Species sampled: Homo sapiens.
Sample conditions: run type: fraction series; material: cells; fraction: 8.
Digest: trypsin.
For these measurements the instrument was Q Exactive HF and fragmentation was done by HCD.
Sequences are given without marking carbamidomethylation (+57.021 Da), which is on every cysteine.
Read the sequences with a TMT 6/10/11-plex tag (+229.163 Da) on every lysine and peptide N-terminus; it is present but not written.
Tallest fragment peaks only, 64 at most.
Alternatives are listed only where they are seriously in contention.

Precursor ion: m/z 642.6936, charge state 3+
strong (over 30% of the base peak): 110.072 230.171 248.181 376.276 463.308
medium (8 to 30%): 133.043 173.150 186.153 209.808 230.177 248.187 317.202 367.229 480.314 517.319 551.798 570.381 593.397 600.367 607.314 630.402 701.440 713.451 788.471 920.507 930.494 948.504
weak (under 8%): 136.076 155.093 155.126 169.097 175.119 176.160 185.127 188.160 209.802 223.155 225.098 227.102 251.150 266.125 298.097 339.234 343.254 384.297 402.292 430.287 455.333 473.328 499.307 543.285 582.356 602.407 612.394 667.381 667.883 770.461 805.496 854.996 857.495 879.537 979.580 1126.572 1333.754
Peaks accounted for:
- H immonium, 110.072
- C(cam) immonium, 133.043
- int(LA), 185.127
- y2-H2O 2+, 223.155
- int(HS), 225.098
- intact tag, 230.171
- int(LH), 251.150
- int(HQ), 266.125
- int(CH), 298.097
- b1, 317.202
- y1, 376.276
- a2, 402.292
- b2, 430.287
- y2, 463.308
- b3-H2O, 499.307
- b3, 517.319
- b8 2+, 543.285
- y3-H2O, 582.356
- y3, 600.367
- a4, 602.407
- b9 2+, 607.314
- b4-H2O, 612.394
- b4, 630.402
- b5, 701.440
- y4, 713.451
- b6-H2O, 770.461
- b6, 788.471
- a7, 920.507
- b7-H2O, 930.494
- b7, 948.504
Shortlist:
1. SISLASCHQLHSK (confidence 99%)
Modifications: only the fixed ones
Elemental formula: C77[13C]8H142N22[15N]2O24S
Precursor error: +1.6 ppm
Protein: Small subunit processome component 20 homolog (UTP20, O75691)
Taxon: Homo sapiens
Observed mass: 1925.059 Da
Residues the ladder does not order: none